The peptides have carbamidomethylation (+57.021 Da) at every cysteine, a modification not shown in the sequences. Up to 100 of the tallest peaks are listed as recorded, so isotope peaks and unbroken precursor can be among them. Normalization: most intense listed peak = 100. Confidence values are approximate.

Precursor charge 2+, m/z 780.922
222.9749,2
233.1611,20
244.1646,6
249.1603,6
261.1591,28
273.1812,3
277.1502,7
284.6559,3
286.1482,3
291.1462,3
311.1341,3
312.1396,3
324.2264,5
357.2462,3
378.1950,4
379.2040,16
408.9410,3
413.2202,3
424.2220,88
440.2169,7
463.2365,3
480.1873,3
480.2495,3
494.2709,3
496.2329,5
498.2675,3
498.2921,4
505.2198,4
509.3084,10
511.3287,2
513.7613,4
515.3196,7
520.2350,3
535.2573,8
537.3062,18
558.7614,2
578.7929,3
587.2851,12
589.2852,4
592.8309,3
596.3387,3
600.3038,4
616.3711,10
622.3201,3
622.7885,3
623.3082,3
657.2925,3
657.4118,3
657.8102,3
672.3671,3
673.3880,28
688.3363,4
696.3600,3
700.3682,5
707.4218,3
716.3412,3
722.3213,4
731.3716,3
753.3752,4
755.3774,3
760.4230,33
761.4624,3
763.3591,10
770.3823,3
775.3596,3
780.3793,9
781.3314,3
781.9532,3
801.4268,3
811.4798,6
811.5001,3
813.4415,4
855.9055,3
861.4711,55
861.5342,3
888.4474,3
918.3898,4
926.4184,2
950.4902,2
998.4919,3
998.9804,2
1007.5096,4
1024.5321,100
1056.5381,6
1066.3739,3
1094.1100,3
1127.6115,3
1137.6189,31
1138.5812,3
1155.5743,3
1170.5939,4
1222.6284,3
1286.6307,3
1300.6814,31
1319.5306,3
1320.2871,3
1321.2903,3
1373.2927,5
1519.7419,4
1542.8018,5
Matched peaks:
y(2) 244.1646
y(3) 357.2462
y(5) 515.3196
y(6) 616.3711
y(7) 673.3880
y(8) 760.4230
y(9) 861.4711
y(10) 1024.5321
y(11) 1137.6189
y(12) 1300.6814
b(2) 261.1591
b(3) 424.2220
b(4) 537.3062
b(5) 700.3682
b(6) 801.4268
b(7) 888.4474
y(5)-NH3 498.2921
y(10)-NH3 1007.5096
a(2) 233.1611
YIY internal 440.2169
FYIY internal 587.2851
Proposed sequence: LFYIYTSGTTGLPK, probability 0.99
Cleavages seen: 10 of 13
Neutral mass: 1559.829 Da
Residues whose order the peaks leave open: L1-F2, T10-G11, P13-K14

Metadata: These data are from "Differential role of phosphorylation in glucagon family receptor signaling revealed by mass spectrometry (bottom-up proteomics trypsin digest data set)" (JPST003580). Species of origin: Homo sapiens. Recorded for this sample: strain: FreeStyle 293-F; material: cells; treatment: biotinylated GCGR agonist; dose: 1 µM; time: 10 min. The digestion used trypsin.